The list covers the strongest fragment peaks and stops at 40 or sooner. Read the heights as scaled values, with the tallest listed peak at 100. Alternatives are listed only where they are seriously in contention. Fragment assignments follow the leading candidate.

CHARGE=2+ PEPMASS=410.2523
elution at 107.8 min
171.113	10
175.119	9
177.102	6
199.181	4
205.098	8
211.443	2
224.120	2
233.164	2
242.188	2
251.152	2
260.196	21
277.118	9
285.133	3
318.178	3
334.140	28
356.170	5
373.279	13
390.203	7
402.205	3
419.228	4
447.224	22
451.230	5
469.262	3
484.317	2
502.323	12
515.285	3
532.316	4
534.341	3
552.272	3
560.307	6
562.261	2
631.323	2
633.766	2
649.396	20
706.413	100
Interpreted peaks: 260.196: y2; 373.279: y3; 502.323: y4; 649.396: y5; 706.413: y6; 171.113: b2; 318.178: b3; 447.224: b4; 560.307: b5; 242.188: y2-18; 484.317: y4-18; 419.228: a4; 532.316: a5; 177.102: int GF-28; 205.098: int GF; 277.118: int FE; 334.140: int GFE; 390.203: int FEL
Candidate: LGFELLK
Certainty: very high, 99%
Other contenders: nothing close
Chemical formula: C40H66N8O10; Theoretical neutral mass: 818.4902 Da; Precursor mass error: -0.2 ppm; Explained intensity: 83%; Bonds covered: 5 of 6; Species: Aquifex aeolicus; Measured neutral mass: 818.490 Da; Residues the ladder does not order: L6-K7

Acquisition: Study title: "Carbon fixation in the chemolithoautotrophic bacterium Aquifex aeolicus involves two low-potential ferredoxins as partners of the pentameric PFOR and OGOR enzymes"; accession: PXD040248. The sample was prepared from Aquifex aeolicus. Experimental condition: strain: VF5; material: cells; medium: SME mineral medium with thiosulfate under H2/CO2; time: late exponential phase; extract: total protein extract (5% SDS), S-Trap digestion. enzyme=trypsin. Spectra were acquired by HCD fragmentation; the instrument was Q Exactive.